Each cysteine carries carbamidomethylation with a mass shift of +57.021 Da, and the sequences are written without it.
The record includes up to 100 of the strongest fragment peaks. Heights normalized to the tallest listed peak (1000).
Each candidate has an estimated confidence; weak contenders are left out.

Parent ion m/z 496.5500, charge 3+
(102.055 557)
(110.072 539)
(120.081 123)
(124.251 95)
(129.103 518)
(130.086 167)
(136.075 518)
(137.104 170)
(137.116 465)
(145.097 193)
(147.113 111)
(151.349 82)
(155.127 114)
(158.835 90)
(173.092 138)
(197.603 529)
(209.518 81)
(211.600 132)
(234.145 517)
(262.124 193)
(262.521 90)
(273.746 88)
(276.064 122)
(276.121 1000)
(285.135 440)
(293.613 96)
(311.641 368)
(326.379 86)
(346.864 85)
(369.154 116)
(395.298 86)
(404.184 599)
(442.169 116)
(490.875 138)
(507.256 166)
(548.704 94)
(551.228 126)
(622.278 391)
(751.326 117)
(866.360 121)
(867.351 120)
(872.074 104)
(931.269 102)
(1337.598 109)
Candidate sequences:
  HFHEAN(deam)EDCISK (confidence 80%)
  HFHEANEDCISK picked at isotope +1 (confidence 10%)
From protein: C-type lectin domain family 3 member A (CLEC3A, O75596)
Taxon: Homo sapiens
Measured neutral mass: 1486.628 Da
Annotated peaks for the first candidate: 276.121: b_4^2+ | 404.184: b_3-H2O | 102.055: imm E | 110.072: imm H | 129.103: y_1-H2O | 234.145: y_2 | 285.135: b_2 | 622.278: b_5 | 311.641: b_5^2+ | 130.086: y_1-NH3 | 507.256: y_4 | 490.875: precursor-NH3^3+ | 211.600: b_3^2+ | 120.081: imm F | 276.064: internal DC | 751.326: y_6 | 369.154: b_6^2+ | 147.113: y_1

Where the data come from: The sample under study is from Homo sapiens. Protease for the digest: trypsin. Fragmented using HCD.